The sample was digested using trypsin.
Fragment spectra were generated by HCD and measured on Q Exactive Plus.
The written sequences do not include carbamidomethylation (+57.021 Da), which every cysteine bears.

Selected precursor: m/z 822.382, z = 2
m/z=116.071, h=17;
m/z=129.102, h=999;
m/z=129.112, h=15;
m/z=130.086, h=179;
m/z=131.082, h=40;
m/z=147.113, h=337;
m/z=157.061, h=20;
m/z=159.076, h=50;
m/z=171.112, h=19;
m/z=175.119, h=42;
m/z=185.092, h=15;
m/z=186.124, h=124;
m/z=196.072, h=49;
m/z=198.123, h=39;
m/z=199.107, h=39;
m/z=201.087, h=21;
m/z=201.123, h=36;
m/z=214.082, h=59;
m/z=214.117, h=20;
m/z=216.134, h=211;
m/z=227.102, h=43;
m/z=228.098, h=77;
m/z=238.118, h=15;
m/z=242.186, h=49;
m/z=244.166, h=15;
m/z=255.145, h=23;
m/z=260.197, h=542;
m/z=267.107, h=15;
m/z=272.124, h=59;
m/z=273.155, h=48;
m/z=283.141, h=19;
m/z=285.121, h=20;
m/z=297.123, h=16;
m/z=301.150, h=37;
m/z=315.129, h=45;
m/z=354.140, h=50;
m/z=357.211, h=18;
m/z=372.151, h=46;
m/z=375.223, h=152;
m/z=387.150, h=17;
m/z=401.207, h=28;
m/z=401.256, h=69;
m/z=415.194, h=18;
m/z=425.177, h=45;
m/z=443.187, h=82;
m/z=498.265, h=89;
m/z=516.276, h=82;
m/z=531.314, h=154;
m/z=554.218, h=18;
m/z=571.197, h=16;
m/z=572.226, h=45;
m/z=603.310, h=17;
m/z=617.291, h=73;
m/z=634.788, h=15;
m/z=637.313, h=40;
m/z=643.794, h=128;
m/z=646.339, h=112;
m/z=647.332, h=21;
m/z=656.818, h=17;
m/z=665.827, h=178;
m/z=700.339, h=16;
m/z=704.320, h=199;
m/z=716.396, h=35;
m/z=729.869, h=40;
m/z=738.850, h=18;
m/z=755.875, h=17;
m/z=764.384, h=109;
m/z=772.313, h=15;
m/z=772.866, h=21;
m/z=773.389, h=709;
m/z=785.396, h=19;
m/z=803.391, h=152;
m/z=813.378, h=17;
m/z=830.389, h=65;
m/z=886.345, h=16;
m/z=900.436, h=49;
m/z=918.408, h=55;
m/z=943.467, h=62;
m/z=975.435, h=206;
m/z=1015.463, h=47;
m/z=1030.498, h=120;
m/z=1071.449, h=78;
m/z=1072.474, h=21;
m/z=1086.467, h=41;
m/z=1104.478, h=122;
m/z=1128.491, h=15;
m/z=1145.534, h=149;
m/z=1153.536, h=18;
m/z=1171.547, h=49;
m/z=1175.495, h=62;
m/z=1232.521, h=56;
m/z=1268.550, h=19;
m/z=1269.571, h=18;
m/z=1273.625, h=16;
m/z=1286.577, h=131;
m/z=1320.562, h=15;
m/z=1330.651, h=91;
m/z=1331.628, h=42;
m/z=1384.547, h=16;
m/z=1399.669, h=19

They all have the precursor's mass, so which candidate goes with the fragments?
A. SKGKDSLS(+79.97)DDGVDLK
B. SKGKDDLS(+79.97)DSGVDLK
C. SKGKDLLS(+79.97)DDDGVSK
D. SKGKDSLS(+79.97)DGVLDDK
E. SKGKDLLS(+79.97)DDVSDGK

Option A, SKGKDSLS(+79.97)DDGVDLK.

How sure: 0.99
Annotated peaks:
y1	147.113
y2	260.197
y3	375.223
y5	531.314
y6	646.339
y10	1128.491
b2	216.134
b3	273.155
b4	401.256
b5	516.276
b6	603.310
b7	716.396
b13	1384.547
y1-H2O	129.102
y1-NH3	130.086
y2-H2O	242.186
y3-H2O	357.211
y8-H3PO4	830.389
y9-H3PO4	943.467
y10-H3PO4	1030.498
y11-H3PO4	1145.534
y12-H3PO4	1273.625
y12-H3PO4²⁺	637.313
y13-H3PO4	1330.651
y13-H3PO4²⁺	665.827
y14-H3PO4²⁺	729.869
b2-H2O	198.123
b2-NH3	199.107
b3-H2O	255.145
b5-H2O	498.265
b9-H3PO4	900.436
b10-H3PO4	1015.463
b11-H3PO4	1072.474
b12-H3PO4	1171.547
b13-H3PO4	1286.577
b13-H3PO4²⁺	643.794
b14-H3PO4	1399.669
b14-H3PO4²⁺	700.339
prec-H3PO4²⁺	773.389
prec-H2O²⁺	813.378
internal KG	186.124
internal SL	201.123
internal DGV	272.124
internal GKD	301.150
internal DDGV	387.150